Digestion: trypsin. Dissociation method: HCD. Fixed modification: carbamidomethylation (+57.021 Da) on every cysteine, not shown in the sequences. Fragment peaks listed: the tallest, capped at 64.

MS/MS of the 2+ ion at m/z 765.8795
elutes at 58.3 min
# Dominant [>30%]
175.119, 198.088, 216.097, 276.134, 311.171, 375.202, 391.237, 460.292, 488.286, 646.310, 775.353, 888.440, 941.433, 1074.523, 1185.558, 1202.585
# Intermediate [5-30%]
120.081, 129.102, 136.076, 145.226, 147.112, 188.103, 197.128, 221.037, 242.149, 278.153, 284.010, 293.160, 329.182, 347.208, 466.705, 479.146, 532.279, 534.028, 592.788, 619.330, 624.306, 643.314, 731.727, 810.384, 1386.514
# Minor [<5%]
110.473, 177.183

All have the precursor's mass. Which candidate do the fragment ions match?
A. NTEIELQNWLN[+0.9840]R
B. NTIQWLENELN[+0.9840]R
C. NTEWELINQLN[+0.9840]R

It is B, NTIQWLENELN[+0.9840]R. b and y ions matched in the spectrum: 2 for A, 10 for B and 2 for C.

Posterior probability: 0.90
Other candidates: NTIQWLEN[+0.9840]ELNR (0.10)
Assigned peaks, assuming the first: y1 (175.119), y4 (532.279), y5 (646.310), y6 (775.353), y7 (888.440), y8 (1074.523), y9 (1202.585), b2 (216.097), b3 (329.182), b5 (643.314), y9-NH3 (1185.558), y9-H2O(2+) (592.788), b2-H2O (198.088), b3-H2O (311.171), a2 (188.103), int IQ (242.149)